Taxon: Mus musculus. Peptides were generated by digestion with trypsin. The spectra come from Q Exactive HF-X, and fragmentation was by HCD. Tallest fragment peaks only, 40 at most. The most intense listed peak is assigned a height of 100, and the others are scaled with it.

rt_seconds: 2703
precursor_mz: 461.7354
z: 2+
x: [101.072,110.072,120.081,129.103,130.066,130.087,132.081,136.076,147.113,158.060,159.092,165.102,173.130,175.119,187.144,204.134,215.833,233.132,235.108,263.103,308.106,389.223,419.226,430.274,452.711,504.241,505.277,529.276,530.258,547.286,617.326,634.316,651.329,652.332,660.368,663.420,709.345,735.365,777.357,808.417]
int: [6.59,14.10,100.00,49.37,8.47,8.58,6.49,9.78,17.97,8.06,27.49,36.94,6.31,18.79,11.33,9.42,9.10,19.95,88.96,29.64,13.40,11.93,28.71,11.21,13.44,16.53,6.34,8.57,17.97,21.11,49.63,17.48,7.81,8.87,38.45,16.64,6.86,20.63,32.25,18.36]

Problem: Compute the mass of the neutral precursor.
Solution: Multiplying (m/z − 1.00728) by 2 gives a neutral mass of 921.456 Da.

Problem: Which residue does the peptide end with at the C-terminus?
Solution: Lysine, written K.

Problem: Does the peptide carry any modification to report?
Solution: No.

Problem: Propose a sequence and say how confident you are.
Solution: DFLQSQGK
Estimated confidence: near certain, 99%

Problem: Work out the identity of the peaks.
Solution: 101.07 [immonium Q], 120.08 [immonium F], 129.10 [y1-H2O], 130.09 [y1-NH3], 147.11 [y1], 204.13 [y2], 235.11 [a2], 263.10 [b2], 419.23 [y4], 504.24 [b4], 529.28 [y5-H2O], 530.26 [y5-NH3], 547.29 [y5], 660.37 [y6]

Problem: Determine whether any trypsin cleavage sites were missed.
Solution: No missed cleavages.